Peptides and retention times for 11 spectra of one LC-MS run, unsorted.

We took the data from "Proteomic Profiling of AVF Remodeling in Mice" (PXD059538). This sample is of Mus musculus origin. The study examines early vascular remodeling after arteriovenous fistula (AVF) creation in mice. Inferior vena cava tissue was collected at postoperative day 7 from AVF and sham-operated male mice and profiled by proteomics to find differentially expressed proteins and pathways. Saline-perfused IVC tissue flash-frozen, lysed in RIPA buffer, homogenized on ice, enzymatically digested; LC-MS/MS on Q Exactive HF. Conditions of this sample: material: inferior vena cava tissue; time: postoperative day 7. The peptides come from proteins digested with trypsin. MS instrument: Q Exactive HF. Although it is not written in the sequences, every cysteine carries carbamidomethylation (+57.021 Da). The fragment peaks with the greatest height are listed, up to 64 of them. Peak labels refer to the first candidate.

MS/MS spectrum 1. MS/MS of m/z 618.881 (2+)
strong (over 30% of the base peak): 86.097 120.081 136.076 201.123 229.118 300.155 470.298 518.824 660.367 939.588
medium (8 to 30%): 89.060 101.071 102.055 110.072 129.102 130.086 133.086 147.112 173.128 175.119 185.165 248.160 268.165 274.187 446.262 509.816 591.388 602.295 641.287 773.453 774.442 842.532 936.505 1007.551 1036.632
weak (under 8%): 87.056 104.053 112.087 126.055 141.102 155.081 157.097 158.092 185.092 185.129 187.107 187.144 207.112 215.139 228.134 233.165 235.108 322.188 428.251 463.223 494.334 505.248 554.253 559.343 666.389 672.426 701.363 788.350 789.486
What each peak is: 86.097 is Imm-L/I, 129.102 is y1-H2O, 130.086 is y1-NH3, 147.112 is y1, 155.081 is int(PG), 173.128 is a2, 201.123 is b2, 248.160 is y2, 268.165 is int(PGL), 300.155 is int(PTT), 428.251 is y4-H2O, 446.262 is y4, 470.298 is y9++, 494.334 is int(PGLLL), 509.816 is y10-H2O++, 518.824 is y10++, 559.343 is y5, 591.388 is int(PPGLLL), 672.426 is y6, 842.532 is y8, 939.588 is y9, 1036.632 is y10
Top hit: SLPPGLLLPTTK
Confidence: firm, 99%
Eluted at 112.7 min

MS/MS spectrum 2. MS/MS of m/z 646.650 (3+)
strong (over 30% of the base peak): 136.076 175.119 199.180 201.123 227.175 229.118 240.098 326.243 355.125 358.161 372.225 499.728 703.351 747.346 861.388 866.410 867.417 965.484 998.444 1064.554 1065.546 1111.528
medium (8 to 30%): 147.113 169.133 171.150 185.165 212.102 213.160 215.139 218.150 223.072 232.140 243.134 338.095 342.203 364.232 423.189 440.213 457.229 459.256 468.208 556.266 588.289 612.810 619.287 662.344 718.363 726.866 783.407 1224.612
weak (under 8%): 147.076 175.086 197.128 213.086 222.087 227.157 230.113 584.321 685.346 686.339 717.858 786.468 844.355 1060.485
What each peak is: 147.113 is y1, 185.165 is int(VL-CO), 199.180 is int(LL-CO), 201.123 is y2-NH3, 213.160 is int(VL), 215.139 is int(LE-CO), 218.150 is y2, 227.175 is int(LL), 229.118 is int(DL), 230.113 is a2, 240.098 is b2-H2O, 243.134 is int(LE), 326.243 is int(VLL), 342.203 is int(LEV), 355.125 is b3-H2O, 358.161 is int(DLE), 364.232 is int(LLH), 372.225 is y4, 457.229 is int(DLEV), 459.256 is y5, 468.208 is b4-H2O, 499.728 is y10++, 556.266 is y11++, 612.810 is y12++, 619.287 is y6, 662.344 is y13++, 717.858 is y14-H2O++, 718.363 is y14-H2O++ M+1, 726.866 is y14++, 747.346 is y8, 783.407 is y15++, 844.355 is y9-NH3, 861.388 is y9, 998.444 is y10, 1111.528 is y11, 1224.612 is y12
Top hit: EQDLEVLLHNGACSPGAK
Confidence: firm, 99%
Eluted at 94.3 min

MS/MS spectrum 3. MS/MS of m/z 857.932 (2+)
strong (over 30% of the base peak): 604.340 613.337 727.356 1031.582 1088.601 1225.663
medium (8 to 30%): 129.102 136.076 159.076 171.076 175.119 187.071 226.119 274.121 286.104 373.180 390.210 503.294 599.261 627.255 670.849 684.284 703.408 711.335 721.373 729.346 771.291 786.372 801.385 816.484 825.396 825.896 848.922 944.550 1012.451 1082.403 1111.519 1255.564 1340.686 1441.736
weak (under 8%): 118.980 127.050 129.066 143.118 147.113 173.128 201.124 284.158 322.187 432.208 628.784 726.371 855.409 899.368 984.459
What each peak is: 173.128 is int(VT-CO), 175.119 is y1, 201.124 is int(VT), 274.121 is b2, 373.180 is y3-NH3, 390.210 is y3, 503.294 is y4, 599.261 is a5, 604.340 is y5, 613.337 is y11++, 627.255 is b5, 670.849 is y12++, 703.408 is y6, 721.373 is y13++, 801.385 is y14++, 848.922 is parent-H2O++, 899.368 is b8, 944.550 is y8, 984.459 is a9, 1012.451 is b9, 1031.582 is y9, 1088.601 is y10, 1111.519 is b10, 1225.663 is y11, 1340.686 is y12, 1441.736 is y13
Top hit: LCTDHGSQLVTITNR
Confidence: firm, 99%
Eluted at 64.7 min

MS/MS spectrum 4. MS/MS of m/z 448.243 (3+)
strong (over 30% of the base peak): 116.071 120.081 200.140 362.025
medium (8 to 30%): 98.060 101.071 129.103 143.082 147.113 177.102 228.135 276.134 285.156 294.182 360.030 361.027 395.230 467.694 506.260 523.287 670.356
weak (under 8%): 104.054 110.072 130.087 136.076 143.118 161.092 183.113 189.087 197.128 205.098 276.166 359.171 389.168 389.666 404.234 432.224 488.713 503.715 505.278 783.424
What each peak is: 101.071 is Imm-Q, 120.081 is Imm-F, 129.103 is y1-H2O, 130.087 is y1-NH3, 147.113 is y1, 177.102 is int(GF-CO), 200.140 is a2, 205.098 is int(GF), 228.135 is b2, 276.134 is int(FQ), 285.156 is b3, 294.182 is y2, 395.230 is y3, 432.224 is b4, 505.278 is y4-H2O, 506.260 is y4-NH3, 523.287 is y4, 670.356 is y5
Top hit: NLGFQIFQTFK
Confidence: firm, 99%
Eluted at 150.3 min

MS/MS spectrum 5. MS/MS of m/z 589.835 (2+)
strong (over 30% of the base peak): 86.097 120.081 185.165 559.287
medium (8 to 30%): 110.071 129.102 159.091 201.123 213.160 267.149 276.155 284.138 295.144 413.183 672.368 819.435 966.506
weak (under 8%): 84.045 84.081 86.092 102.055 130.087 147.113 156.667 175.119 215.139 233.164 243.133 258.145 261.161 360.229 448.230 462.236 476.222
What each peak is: 84.045 is Imm-E-H2O, 84.081 is Imm-K-NH3, 86.097 is Imm-L/I, 102.055 is Imm-E, 120.081 is Imm-F, 129.102 is y1-H2O, 130.087 is y1-NH3, 147.113 is y1, 159.091 is Imm-W, 185.165 is a2, 213.160 is b2, 233.164 is int(IF-CO), 258.145 is y2-H2O, 261.161 is int(IF), 267.149 is int(FF-CO), 276.155 is y2, 284.138 is int(PW), 295.144 is int(FF), 360.229 is b3, 413.183 is int(PWE), 462.236 is y3, 559.287 is y4, 672.368 is y5, 819.435 is y6, 966.506 is y7
Top hit: VIFFLPWEK
Confidence: firm, 99%
Eluted at 157.4 min

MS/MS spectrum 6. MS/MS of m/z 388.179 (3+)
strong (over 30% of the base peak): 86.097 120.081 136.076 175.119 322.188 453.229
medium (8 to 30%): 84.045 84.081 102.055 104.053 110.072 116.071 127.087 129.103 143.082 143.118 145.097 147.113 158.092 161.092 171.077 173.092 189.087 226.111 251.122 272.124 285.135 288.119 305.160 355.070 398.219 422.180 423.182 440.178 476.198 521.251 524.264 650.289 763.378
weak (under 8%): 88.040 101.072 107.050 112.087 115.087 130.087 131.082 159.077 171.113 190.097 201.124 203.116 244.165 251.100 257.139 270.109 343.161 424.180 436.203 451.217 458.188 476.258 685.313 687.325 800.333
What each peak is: 88.040 is Imm-D, 104.053 is Imm-M, 112.087 is Imm-R-NH3, 120.081 is Imm-F, 136.076 is Imm-Y, 145.097 is int(TA-CO), 158.092 is y1-NH3, 161.092 is a2, 171.077 is b2-H2O, 173.092 is int(TA), 175.119 is y1, 189.087 is b2, 270.109 is int(TAD-H2O), 272.124 is b3-H2O, 288.119 is int(TAD), 305.160 is y2-NH3, 322.188 is y2, 343.161 is b4-H2O, 436.203 is y3-NH3, 453.229 is y3, 458.188 is b5-H2O, 476.198 is b5, 524.264 is y4, 687.325 is y5
Top hit: TSTADYAMFR
Confidence: firm, 99%
Eluted at 77.1 min

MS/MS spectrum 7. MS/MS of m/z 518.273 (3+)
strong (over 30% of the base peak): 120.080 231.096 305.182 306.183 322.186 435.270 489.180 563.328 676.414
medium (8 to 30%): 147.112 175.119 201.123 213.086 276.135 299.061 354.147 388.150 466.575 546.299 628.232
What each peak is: 120.080 is Imm-F, 175.119 is y1, 213.086 is b2-H2O, 231.096 is b2, 276.135 is int(FQ), 322.186 is y2, 435.270 is y3, 489.180 is b4, 546.299 is y4-NH3, 563.328 is y4, 676.414 is y5
Top hit: TEEEFQLLQIFR
Confidence: firm, 99%
Eluted at 157.7 min

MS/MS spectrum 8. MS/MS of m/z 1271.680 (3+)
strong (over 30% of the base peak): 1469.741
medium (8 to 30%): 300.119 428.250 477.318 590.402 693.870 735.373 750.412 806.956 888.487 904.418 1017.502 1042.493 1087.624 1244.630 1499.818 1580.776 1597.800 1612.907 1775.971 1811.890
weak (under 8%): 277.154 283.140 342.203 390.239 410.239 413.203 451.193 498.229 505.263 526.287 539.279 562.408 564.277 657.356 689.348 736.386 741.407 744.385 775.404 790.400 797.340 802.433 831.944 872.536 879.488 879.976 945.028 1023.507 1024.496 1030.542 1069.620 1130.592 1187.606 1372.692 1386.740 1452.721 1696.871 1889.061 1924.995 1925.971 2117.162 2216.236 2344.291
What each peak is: 277.154 is int(LY), 283.140 is int(PGQ), 300.119 is int(PSD), 342.203 is int(DLL), 390.239 is int(LLY), 410.239 is y4-H2O, 413.203 is int(PSDL), 428.250 is y4, 477.318 is b4, 498.229 is int(PGQSQ), 505.263 is int(DLLY), 526.287 is int(PSDLL), 539.279 is y5-NH3, 562.408 is a5, 590.402 is b5, 657.356 is y6, 689.348 is int(PSDLLY), 693.870 is b13++, 735.373 is y14++, 741.407 is b14-H2O++, 744.385 is y7, 750.412 is b14++, 790.400 is y15-H2O++, 806.956 is b15++, 872.536 is b8, 879.488 is b16-H2O++, 879.976 is b16-NH3++, 888.487 is b16++, 904.418 is y8, 945.028 is b17++, 1017.502 is y9, 1069.620 is b10-H2O, 1087.624 is b10, 1130.592 is y10, 1187.606 is y11, 1244.630 is y12, 1372.692 is y13, 1386.740 is b13, 1452.721 is y14-NH3, 1469.741 is y14, 1499.818 is b14, 1580.776 is y15-NH3, 1597.800 is y15, 1612.907 is b15, 1696.871 is y16, 1775.971 is b16, 1811.890 is y17, 1889.061 is b17, 1924.995 is y18, 2117.162 is b19, 2216.236 is b20, 2344.291 is b21
Top hit: LLIHIPGQSQPSDLLYILDVQPQGGLLCSTQPSPK
Confidence: firm, 99%
Eluted at 160.3 min

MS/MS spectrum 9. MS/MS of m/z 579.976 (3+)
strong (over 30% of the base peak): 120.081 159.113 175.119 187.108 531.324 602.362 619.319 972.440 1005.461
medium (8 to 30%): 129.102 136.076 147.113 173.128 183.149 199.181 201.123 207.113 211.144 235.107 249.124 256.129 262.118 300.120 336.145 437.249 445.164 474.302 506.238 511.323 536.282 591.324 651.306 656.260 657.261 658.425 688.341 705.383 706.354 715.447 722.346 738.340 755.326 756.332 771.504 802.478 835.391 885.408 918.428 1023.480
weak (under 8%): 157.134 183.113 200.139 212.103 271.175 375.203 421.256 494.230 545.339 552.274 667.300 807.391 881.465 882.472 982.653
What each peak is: 136.076 is Imm-Y, 175.119 is y1, 271.175 is y2-NH3, 474.302 is y4, 506.238 is b4, 531.324 is y5, 591.324 is a5, 602.362 is y6, 619.319 is b5, 688.341 is b6-H2O, 706.354 is b6, 715.447 is y7, 802.478 is y8, 835.391 is b7, 918.428 is b8-H2O, 1005.461 is b9-H2O, 1023.480 is b9
Top hit: RDAYISETSIAGSVLR
Confidence: firm, 99%
Eluted at 100.3 min

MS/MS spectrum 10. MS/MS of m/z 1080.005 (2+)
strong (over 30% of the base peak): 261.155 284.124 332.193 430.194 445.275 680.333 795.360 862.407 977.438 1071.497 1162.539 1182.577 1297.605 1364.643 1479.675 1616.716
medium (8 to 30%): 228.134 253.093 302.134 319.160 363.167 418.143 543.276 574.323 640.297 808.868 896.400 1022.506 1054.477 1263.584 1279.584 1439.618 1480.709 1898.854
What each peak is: 228.134 is int(VQ), 253.093 is int(HD), 261.155 is y2, 284.124 is b3-H2O, 302.134 is b3, 332.193 is y3, 430.194 is b4, 445.275 is y4, 543.276 is b5, 574.323 is y5, 640.297 is b12-H2O++, 680.333 is b6, 795.360 is b7, 808.868 is y14++, 862.407 is y7, 896.400 is b8, 977.438 is y8, 1022.506 is y18++, 1054.477 is b10, 1071.497 is parent-NH3++, 1162.539 is y10, 1182.577 is b11, 1263.584 is y11, 1279.584 is b12-H2O, 1297.605 is b12, 1364.643 is y12, 1439.618 is b13-H2O, 1479.675 is y13, 1616.716 is y14, 1898.854 is b17
Top hit: DSVQIHDTTGKDCQEIANK
Confidence: firm, 99%
Eluted at 41.7 min

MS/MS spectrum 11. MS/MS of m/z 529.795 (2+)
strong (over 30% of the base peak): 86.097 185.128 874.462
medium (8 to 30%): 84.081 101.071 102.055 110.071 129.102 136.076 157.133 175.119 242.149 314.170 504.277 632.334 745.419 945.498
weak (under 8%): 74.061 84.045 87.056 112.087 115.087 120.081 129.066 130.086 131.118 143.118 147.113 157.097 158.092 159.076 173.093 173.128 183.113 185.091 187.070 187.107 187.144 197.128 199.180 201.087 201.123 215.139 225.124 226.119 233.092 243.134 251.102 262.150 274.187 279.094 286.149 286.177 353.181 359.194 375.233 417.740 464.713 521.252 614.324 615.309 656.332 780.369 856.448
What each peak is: 84.045 is Imm-E-H2O, 86.097 is Imm-L/I, 101.071 is Imm-Q, 102.055 is Imm-E, 112.087 is Imm-R-NH3, 157.133 is a2, 158.092 is y1-NH3, 173.093 is int(AE-CO), 173.128 is int(LS-CO), 175.119 is y1, 183.113 is int(LS-H2O), 185.128 is b2, 201.087 is int(AE), 201.123 is int(LS), 215.139 is int(EL-CO), 225.124 is int(EL-H2O), 242.149 is int(LQ), 243.134 is int(EL), 262.150 is y2, 286.177 is a3, 314.170 is b3, 375.233 is y3, 504.277 is y4, 614.324 is y5-H2O, 615.309 is y5-NH3, 632.334 is y5, 745.419 is y6, 856.448 is y7-H2O, 874.462 is y7, 945.498 is y8
Top hit: LAELQELSR
Confidence: firm, 99%
Eluted at 75.0 min